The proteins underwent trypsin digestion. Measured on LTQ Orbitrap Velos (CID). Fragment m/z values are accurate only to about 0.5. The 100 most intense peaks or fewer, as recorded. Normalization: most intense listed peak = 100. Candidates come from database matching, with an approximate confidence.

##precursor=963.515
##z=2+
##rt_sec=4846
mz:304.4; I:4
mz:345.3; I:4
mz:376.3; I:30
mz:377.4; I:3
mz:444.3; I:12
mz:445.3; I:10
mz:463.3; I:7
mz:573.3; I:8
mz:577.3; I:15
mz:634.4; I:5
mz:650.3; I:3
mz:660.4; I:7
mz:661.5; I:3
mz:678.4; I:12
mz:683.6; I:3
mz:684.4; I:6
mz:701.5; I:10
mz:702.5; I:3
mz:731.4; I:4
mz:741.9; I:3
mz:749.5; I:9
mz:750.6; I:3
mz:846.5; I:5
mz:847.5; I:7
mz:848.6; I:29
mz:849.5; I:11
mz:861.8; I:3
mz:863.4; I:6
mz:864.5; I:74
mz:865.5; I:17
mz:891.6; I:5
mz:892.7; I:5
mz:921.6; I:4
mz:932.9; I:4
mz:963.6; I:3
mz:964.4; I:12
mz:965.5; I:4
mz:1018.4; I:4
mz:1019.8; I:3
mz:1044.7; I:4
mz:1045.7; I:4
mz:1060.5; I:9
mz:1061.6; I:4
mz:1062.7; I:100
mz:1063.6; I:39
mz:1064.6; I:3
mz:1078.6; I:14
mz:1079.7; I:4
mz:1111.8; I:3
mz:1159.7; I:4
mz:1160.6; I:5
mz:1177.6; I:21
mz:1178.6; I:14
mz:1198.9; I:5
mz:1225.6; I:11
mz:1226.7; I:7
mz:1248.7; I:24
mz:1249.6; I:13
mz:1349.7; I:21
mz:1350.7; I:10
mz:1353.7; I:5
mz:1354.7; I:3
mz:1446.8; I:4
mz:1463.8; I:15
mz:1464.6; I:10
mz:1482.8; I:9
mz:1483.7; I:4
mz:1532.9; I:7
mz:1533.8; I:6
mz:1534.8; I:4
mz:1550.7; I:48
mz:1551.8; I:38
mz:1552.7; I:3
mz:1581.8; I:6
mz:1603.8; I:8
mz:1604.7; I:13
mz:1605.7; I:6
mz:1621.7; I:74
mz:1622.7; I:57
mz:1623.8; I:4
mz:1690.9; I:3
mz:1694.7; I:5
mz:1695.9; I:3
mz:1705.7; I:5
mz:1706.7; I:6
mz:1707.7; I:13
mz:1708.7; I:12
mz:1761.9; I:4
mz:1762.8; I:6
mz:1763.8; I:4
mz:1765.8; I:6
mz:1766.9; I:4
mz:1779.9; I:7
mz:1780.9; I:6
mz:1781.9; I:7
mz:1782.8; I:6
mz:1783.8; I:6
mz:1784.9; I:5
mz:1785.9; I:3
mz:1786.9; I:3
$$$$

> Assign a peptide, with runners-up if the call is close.
[iTRAQ8plex]-ASNTADTLFQEVLGR
Confidence: confident

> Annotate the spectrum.
345.3 is y3, 376.3 is b1, 377.4 is b1 M+1, 444.3 is y4, 463.3 is b2, 573.3 is y5, 577.3 is b3, 650.3 is a4, 660.4 is b4-H2O, 678.4 is b4, 684.4 is y6-NH3, 701.5 is y6, 702.5 is y6 M+1, 731.4 is b5-H2O, 749.5 is b5, 750.6 is b5 M+1, 846.5 is b6-H2O, 847.5 is b6-NH3, 848.6 is y7, 849.5 is y7 M+1, 864.5 is b6, 865.5 is b6 M+1, 965.5 is b7, 1045.7 is y9-NH3, 1060.5 is b8-H2O, 1062.7 is y9, 1063.6 is y9 M+1, 1078.6 is b8, 1079.7 is b8 M+1, 1159.7 is y10-H2O, 1160.6 is y10-NH3, 1177.6 is y10, 1178.6 is y10 M+1, 1225.6 is b9, 1226.7 is b9 M+1, 1248.7 is y11, 1249.6 is y11 M+1, 1349.7 is y12, 1350.7 is y12 M+1, 1353.7 is b10, 1354.7 is b10 M+1, 1446.8 is y13-NH3, 1463.8 is y13, 1464.6 is y13 M+1, 1482.8 is b11, 1483.7 is b11 M+1, 1550.7 is y14, 1551.8 is y14 M+1, 1581.8 is b12